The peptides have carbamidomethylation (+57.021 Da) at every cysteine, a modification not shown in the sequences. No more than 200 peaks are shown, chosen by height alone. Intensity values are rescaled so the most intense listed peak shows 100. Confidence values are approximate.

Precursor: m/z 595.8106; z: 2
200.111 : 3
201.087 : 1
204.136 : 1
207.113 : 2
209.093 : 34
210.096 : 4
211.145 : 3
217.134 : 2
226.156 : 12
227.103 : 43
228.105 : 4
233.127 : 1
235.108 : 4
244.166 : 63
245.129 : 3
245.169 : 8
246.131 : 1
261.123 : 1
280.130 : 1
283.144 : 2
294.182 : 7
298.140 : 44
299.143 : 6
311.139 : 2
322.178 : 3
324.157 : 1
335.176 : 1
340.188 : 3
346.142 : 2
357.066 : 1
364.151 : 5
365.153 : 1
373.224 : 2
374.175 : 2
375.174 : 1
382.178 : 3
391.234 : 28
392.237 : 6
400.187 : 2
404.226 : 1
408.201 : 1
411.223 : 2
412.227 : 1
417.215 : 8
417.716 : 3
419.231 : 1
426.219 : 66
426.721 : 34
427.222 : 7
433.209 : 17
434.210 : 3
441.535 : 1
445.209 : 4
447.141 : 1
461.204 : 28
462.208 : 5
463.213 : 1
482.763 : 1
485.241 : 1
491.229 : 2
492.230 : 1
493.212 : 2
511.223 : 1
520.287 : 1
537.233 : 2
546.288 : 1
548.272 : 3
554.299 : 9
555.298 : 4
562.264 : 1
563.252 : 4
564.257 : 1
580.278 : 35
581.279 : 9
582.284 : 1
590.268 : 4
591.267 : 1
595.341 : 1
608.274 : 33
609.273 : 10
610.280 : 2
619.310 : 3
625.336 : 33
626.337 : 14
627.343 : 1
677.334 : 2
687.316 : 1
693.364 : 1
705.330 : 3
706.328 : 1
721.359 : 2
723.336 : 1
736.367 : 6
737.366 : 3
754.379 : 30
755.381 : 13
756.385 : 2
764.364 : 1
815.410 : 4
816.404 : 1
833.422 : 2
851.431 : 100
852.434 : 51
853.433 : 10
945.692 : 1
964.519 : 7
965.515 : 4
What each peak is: 244.166 y2 +PK, 391.234 y3 +F, 554.299 y4 +Y, 625.336 y5 +A, 754.379 y6 +E, 851.431 y7 +P, 426.219 y7++, 964.519 y8 +I, 482.763 y8++, 227.103 b2 +EP, 340.188 b3 +I, 226.156 y2-H2O, 373.224 y3-H2O, 736.367 y6-H2O, 833.422 y7-H2O, 417.215 y7-H2O++, 209.093 b2-H2O, 322.178 b3-H2O, 419.231 b4-H2O, 548.272 b5-H2O, 619.310 b6-H2O, 201.087 int(EA), 207.113 int(AY-CO), 211.145 int(PI), 217.134 int(FP-CO), 235.108 int(AY), 245.129 int(FP), 280.130 int(PEA-H2O), 283.144 int(YF-CO), 298.140 int(PEA), 311.139 int(YF), 346.142 int(EAY-H2O), 364.151 int(EAY), 382.178 int(AYF), 411.223 int(IPEA), 461.204 int(PEAY), 511.223 int(EAYF), 608.274 int(PEAYF), 705.330 int(PEAYFP), 210.096 b2-H2O isotope, 228.105 b2 isotope, 245.169 y2 isotope, 246.131 int(FP) isotope, 299.143 int(PEA) isotope, 365.153 int(EAY) isotope, 392.237 y3 isotope, 417.716 y7-H2O++ isotope, 426.721 y7++ isotope, 427.222 y7++ 2nd isotope, 462.208 int(PEAY) isotope, 463.213 int(PEAY) 2nd isotope, 555.298 y4 isotope, 609.273 int(PEAYF) isotope, 610.280 int(PEAYF) 2nd isotope, 626.337 y5 isotope, 627.343 y5 2nd isotope, 706.328 int(PEAYFP) isotope, 737.366 y6-H2O isotope, 755.381 y6 isotope, 756.385 y6 2nd isotope, 852.434 y7 isotope, 853.433 y7 2nd isotope, 965.515 y8 isotope
Ranking:
1. EPIPEAYFPK (firm)
Mods: none
Precursor error: +4.0 ppm
Backbone bonds with an ion: 7 of 9
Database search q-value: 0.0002
Stretches of unproven order: E1-P2, P9-K10

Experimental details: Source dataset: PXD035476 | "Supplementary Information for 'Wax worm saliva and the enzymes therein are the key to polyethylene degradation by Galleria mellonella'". Species sampled: Galleria mellonella. Experimental condition: material: saliva; time: larva; medium: beeswax. Digestion was done with trypsin. The data come from Q Exactive HF.